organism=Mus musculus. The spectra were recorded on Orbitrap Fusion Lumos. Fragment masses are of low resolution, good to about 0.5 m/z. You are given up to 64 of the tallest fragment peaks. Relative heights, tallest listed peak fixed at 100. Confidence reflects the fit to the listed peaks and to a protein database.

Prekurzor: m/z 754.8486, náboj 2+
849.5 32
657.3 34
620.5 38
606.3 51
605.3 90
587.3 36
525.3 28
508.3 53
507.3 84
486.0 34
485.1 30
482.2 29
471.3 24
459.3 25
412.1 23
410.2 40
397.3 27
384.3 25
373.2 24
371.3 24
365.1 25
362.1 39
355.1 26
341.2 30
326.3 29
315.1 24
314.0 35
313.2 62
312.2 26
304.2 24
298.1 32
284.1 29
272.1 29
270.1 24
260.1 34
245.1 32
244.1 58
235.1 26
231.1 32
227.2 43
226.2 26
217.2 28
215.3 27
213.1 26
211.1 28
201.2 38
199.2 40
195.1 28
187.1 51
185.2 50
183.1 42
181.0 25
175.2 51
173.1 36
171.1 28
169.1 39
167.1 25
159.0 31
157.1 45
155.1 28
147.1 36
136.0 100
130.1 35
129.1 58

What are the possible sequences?
VGSGDMLMLPPS(ph)PK, probability 99%

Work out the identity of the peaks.
y1+ = 147.1, y4+ = 508.3, y5+ = 605.3, y7+ = 849.5, b2+ = 157.1, y3-H3PO4+ = 313.2, y4-H3PO4+ = 410.2, y5-H3PO4+ = 507.3, y6-H3PO4+ = 620.5, a2+ = 129.1, b3-H2O+ or y2-H2O+ = 226.2, y2+ or b3+ = 244.1

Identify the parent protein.
Brefeldin A-inhibited guanine nucleotide-exchange protein 3 (Arfgef3, Q3UGY8), residues 1973 to 1986.

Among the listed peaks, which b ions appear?
b2.

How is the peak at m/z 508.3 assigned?
Ion: y4+. m/z: 508.3. Corresponds to the last 4 residues (PSPK), charge 1+.